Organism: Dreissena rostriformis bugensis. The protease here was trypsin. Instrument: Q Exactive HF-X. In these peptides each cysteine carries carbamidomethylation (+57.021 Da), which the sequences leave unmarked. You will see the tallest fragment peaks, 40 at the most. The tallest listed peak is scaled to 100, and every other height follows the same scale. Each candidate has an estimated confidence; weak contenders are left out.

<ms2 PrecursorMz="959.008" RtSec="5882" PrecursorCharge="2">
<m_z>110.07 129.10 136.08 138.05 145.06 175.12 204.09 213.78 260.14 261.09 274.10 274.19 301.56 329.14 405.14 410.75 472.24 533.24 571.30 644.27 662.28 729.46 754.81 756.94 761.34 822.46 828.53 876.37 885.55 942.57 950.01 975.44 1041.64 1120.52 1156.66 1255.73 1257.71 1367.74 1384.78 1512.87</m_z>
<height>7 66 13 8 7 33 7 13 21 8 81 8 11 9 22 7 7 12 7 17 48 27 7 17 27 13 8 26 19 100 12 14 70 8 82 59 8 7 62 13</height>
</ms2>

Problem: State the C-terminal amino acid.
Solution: Arginine (R).

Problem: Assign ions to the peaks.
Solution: y1 +R = 175.12; y2 +V = 274.19; y7 = 729.46; y8 +V = 828.53; y9 +G = 885.55; y10 +G = 942.57; y11 +V = 1041.64; y12 +D = 1156.66; y13 +V = 1255.73; y14 +E = 1384.78; y15 +K = 1512.87; y15^2+ = 756.94; y16^2+ +M = 822.46; b2 +SG = 145.06; b3 +E = 274.10; b4 +M = 405.14; b5 +K = 533.24; b6 +E = 662.28; b7 +V = 761.34; b8 +D = 876.37; b9 +V = 975.44; y14-17 = 1367.74; b6-18 = 644.27; p-18^2+ = 950.01; internal MK = 260.14; internal EM = 261.09; internal DVGG = 329.14; internal KEVD = 472.24

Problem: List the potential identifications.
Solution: SGEMKEVDVGGVGTALLVR (confidence 99%)

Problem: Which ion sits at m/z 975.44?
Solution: The peak at m/z 975.44 is the ion b9, which here means the first 9 residues (SGEMKEVDV), charge 1+.